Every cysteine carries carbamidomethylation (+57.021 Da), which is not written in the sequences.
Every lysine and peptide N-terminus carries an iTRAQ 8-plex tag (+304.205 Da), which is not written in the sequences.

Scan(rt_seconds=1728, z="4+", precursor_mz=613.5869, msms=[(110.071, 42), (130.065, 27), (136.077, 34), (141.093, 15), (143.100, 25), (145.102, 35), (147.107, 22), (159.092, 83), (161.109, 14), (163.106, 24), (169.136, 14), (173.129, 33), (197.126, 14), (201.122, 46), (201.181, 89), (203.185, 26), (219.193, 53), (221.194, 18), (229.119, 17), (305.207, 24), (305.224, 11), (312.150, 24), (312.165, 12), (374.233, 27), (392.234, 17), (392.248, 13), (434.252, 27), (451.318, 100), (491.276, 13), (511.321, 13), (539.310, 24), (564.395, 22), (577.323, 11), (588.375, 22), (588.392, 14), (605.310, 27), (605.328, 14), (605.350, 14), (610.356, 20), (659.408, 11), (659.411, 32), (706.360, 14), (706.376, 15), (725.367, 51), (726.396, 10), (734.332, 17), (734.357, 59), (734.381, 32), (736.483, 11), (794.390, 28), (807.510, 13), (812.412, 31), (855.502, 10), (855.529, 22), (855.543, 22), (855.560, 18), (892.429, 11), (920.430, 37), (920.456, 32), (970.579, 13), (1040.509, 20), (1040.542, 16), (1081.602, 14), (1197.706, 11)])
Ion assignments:
Imm-H: 110.071
b1: 392.248
y1: 451.318
a2: 511.321
b2: 539.310
y2: 588.375
b3: 610.356
y3: 659.411
b4: 725.367
b5-H2O: 794.390
b5: 812.412
y5: 855.529
y6: 970.579
b7: 1040.509
y7-NH3: 1081.602
y8: 1197.706
Plausible peptides:
- SFADSIDLTVQDPVAHK (99%)
PTMs: only the fixed ones
Formula: C95[13C]14H175N27[15N]2O34
Precursor error: -3.3 ppm
Bonds covered: 12 of 16
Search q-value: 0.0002

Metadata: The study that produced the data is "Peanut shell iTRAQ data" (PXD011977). Material from Arachis hypogaea was analysed. Digestion: trypsin. The mass spectrometer was TripleTOF 5600.